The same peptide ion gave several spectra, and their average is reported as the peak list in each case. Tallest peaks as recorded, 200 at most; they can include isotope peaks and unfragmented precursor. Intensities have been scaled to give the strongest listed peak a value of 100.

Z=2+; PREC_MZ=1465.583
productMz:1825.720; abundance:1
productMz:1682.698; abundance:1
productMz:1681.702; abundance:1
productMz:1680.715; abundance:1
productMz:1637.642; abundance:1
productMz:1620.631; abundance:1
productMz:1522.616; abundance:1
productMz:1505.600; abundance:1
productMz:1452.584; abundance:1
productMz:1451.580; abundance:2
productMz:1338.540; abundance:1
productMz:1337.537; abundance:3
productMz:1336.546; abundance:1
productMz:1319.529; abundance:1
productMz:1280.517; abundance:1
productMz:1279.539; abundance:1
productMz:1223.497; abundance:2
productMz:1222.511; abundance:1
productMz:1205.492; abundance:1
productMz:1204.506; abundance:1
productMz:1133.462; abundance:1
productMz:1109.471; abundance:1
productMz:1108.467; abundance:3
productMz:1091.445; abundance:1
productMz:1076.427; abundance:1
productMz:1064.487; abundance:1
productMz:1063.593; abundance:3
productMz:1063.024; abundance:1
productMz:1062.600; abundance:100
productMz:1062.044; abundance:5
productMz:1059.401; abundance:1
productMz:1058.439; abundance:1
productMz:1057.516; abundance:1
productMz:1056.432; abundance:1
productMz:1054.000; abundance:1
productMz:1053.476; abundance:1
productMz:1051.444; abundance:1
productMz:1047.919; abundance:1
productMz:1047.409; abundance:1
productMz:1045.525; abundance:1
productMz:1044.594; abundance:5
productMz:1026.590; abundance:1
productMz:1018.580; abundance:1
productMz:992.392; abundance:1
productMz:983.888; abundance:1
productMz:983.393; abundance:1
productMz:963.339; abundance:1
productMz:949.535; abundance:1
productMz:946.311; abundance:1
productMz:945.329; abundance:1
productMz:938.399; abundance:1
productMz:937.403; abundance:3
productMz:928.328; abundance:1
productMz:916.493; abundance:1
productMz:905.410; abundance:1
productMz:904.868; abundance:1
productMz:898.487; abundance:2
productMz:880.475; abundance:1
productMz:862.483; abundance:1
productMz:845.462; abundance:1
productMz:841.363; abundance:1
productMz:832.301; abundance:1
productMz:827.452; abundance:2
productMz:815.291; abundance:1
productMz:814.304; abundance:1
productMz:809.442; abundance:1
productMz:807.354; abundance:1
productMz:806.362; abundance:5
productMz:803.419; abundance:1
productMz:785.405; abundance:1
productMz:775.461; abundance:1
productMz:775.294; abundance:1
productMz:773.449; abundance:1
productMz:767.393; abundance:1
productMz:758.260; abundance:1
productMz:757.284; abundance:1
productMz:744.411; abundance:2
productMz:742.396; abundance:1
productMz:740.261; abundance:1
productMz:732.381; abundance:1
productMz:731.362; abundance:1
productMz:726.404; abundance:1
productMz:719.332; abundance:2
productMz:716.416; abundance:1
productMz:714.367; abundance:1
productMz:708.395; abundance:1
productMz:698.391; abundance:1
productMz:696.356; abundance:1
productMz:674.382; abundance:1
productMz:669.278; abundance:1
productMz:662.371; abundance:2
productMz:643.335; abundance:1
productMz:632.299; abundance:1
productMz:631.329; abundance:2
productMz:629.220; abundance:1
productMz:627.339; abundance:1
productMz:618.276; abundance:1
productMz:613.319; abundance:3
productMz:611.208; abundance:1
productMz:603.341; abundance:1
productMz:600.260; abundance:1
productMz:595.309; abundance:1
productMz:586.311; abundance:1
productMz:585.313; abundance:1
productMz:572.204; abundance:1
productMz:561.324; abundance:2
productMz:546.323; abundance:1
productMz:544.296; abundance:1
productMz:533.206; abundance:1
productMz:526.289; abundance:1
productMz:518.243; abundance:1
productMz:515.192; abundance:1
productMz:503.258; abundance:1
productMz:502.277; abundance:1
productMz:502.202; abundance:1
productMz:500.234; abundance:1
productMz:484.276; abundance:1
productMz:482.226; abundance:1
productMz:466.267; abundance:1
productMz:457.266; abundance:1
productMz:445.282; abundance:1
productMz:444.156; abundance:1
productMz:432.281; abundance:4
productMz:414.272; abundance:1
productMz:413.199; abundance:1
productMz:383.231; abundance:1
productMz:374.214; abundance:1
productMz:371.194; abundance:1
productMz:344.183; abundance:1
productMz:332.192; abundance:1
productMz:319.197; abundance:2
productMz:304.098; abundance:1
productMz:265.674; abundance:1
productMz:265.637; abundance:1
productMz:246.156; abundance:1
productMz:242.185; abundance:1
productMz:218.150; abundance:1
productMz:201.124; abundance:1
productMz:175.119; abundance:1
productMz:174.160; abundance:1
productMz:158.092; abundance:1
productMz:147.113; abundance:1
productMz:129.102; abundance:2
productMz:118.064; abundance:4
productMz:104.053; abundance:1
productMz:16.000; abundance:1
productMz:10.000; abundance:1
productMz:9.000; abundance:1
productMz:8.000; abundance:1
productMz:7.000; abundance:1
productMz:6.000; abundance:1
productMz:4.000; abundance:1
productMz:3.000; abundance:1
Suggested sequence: NDGSEGM[+15.9949]LGAGTGMDANGGNGNMSSEEQAR
Confidence: low
Other contenders: NDGSEGMLGAGTGM[+15.9949]DANGGNGNMSSEEQAR (very low)
The peaks do not settle the modification site.
Species: Escherichia coli
Marked peaks (best match): y1+ = 175.119, y2+ = 246.156, y3+ = 374.214, y4+ = 503.258, y5+ = 632.299, y6+ = 719.332, y7+ = 806.362, y8+ = 937.403, y9+ = 1051.444, y10+ = 1108.467, y11+ = 1222.511, y12+ = 1279.539, y13+ = 1336.546, y1-NH3+ = 158.092, y10-NH3+ = 1091.445, y11-H2O+ = 1204.506, y11-NH3+ = 1205.492, y13-NH3+ = 1319.529, y20-NH3++ = 983.393, y22-NH3++ = 1047.409, M immonium = 104.053, y7+ iso1 = 807.354, y8+ iso1 = 938.399, y20-NH3++ iso1 = 983.888, y22-NH3++ iso1 = 1047.919, y10+ iso1 = 1109.471

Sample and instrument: The specimen is from Escherichia coli. Precursor fragmentation: HCD.